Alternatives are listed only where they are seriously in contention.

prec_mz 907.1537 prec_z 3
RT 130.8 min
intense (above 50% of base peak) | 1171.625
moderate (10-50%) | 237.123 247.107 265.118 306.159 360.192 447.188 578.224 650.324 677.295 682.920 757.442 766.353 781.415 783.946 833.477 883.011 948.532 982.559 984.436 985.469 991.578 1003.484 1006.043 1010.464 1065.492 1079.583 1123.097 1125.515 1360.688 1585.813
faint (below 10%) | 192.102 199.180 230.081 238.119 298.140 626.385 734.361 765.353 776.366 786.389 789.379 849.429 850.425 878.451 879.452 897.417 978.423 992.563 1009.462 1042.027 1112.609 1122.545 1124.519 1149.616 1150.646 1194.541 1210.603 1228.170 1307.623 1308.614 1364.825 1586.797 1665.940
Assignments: y7 at 757.442; y10 +PGA at 982.559; y12++ +RL at 626.385; y13 +L at 1364.825; y13++ at 682.920; y15++ +SD at 783.946; y16 +V at 1665.940; y16++ at 833.477; y17++ +V at 883.011; y18++ +M at 948.532; y19++ +D at 1006.043; y20++ +F at 1079.583; y21++ +S at 1123.097; y22++ +P at 1171.625; y22+++ at 781.415; y23++ +I at 1228.170; b2 +YT at 265.118; b2-H2O at 247.107; b3-H2O at 360.192; a2 at 237.123; PSFD internal at 447.188; PSFDM internal at 578.224; PSFDMV internal at 677.295
Top candidate: YTIPSFDMVVSDLRLPGAPGTELIK
Reliability: 0.99
Other candidates: none
Modifications: none | Precursor mass error: +3.3 ppm | Bond coverage: 13 of 24 | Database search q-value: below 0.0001 | Protein match: Alginate biosynthesis transcriptional regulatory protein AlgB (cbrB, Q9HV73) | Position in protein: 41-65 | Order not fixed by the main ion series: Y1-T2, S11-D12, R14-L15, P16-A18, P19-K25

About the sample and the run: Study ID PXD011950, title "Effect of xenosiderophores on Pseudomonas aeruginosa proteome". The sample material stems from Pseudomonas aeruginosa PAO1. Sample details: strain: PAO1; material: cell lysate; medium: iron-starvation medium. The protein sample was treated with trypsin for digestion. Instrument: Q Exactive.